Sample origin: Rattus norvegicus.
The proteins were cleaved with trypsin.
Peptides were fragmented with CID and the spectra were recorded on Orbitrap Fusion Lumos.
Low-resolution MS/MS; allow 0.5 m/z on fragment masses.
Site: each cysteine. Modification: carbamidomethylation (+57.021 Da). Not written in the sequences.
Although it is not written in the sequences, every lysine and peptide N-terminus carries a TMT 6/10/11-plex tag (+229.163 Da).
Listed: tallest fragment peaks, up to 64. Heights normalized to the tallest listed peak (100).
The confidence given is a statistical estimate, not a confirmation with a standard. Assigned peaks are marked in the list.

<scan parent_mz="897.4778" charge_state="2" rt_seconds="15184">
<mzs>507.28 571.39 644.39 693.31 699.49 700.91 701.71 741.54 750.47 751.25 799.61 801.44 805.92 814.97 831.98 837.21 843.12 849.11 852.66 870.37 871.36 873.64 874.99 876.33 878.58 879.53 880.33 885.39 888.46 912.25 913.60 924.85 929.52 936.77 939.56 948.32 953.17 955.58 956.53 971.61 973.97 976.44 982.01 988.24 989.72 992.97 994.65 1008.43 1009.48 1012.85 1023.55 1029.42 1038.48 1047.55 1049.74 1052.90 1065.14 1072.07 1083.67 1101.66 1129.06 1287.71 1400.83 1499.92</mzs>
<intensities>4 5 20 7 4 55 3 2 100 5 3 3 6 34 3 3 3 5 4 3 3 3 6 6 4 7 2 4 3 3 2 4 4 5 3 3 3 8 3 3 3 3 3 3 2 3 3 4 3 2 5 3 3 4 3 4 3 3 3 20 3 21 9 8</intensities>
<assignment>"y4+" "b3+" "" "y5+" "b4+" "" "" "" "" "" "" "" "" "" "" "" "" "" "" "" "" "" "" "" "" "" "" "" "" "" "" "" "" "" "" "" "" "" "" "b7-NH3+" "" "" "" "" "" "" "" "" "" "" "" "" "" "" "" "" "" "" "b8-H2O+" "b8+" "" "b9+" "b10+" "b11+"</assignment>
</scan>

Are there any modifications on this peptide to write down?
No, none to report.

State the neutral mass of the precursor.
1792.941 Da, obtained as 2 × (m/z − 1.00728).

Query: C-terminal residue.
Phenylalanine (F)

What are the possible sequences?
#1 EVIQSDSLWLVEF, secure, 99%

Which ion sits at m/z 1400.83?
m/z 1400.83 represents b10+, namely the first 10 residues (EVIQSDSLWL), charge 1+.

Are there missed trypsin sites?
None.

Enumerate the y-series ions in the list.
y4 and y5.

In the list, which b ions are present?
b3, b4, b8, b9, b10 and b11.